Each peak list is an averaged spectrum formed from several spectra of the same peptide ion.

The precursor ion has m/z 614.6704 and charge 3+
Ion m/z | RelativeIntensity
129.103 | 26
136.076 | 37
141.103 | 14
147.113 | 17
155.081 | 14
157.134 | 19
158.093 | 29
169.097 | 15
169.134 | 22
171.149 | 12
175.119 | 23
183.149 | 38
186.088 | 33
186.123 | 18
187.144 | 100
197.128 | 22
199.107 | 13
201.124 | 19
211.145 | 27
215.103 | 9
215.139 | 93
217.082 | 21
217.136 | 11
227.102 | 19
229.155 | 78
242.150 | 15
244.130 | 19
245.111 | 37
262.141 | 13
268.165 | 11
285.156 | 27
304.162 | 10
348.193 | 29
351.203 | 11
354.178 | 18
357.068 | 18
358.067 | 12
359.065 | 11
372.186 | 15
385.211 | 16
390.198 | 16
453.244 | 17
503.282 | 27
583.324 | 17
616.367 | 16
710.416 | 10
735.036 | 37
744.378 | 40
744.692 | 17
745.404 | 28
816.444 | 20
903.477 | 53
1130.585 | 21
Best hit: NAVSVLQGAVSAELLQDK
ID confidence: 99%
Modifications: none
Elemental formula: C79H136N22O28
Theoretical neutral mass: 1840.9894 Da
Intensity explained: 31%
Assigned peaks: y1-18 (129.103), y1 (147.113), a2 (158.093), b2 (186.088), y2-18 (244.130), y2-17 (245.111), y2 (262.141), b3 (285.156), b4-18 (354.178), b4 (372.186), y3 (390.198), b5-18 (453.244), y4 (503.282), y5 (616.367), y6 (745.404), y7 (816.444), y8 (903.477)

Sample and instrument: Material from Escherichia coli was analysed. Frag. method: HCD.